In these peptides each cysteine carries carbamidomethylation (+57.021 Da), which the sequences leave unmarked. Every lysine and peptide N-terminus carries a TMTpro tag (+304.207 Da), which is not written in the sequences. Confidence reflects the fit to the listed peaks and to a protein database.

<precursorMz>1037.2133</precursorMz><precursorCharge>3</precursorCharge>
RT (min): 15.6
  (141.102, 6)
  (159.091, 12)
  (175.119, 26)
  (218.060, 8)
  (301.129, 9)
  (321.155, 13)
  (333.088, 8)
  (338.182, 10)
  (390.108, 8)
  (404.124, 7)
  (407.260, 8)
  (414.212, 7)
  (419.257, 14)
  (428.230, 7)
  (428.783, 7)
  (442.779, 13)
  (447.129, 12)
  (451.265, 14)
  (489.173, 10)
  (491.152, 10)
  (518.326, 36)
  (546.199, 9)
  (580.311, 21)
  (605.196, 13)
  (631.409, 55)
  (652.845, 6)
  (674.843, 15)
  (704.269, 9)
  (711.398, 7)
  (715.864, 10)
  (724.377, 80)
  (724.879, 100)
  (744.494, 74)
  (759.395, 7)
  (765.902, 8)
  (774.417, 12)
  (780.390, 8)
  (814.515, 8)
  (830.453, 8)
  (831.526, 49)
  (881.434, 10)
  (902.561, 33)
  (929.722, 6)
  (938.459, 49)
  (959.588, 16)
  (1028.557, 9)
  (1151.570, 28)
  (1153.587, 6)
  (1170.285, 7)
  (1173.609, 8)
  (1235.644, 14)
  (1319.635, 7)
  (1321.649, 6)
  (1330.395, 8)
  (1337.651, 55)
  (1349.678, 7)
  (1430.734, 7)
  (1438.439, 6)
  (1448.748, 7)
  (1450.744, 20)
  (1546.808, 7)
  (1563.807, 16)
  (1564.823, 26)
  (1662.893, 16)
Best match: NVLLSAGCDNVVLIWNVGTAEELYR [99%]
Mass error: -1.9 ppm
Share of listed intensity explained: 62%
Cleavages seen: 19 of 24
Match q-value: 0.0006
Organism: Homo sapiens
Neutral mass: 3108.618 Da
Residues the ladder does not order: C8-V11, N16-V17, A20-E21
Ions assigned: y1 (175.119) | y2 (338.182) | y3 (451.265) | y4 (580.311) | y6 (780.390) | y7 (881.434) | y8 (938.459) | y10 (1151.570) | y11 (1337.651) | y12 (1450.744) | y13 (1563.807) | y14 (1662.893) | b1 (419.257) | b2 (518.326) | b3 (631.409) | b4 (744.494) | b5 (831.526) | b6 (902.561) | b7 (959.588) | b12 (1546.808) | y2-NH3 (321.155) | y11-H2O (1319.635) | b11-NH3 (1430.734) | int. GC (218.060) | int. WN (301.129) | int. GCD (333.088) | int. CDN (390.108) | int. AGCD (404.124) | int. IWN (414.212) | int. GCDN (447.129) | int. CDNV (489.173) | immonium W (159.091) | y13 isotope (1564.823)

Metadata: Source species: Homo sapiens. Experimental condition: run type: fraction series; material: spinal cord tissue; extract: high-pH reversed-phase peptide fraction; fraction: 06. Peptides were produced with trypsin as the protease. The mass spectrometer used was Orbitrap Astral, with HCD as the fragmentation method.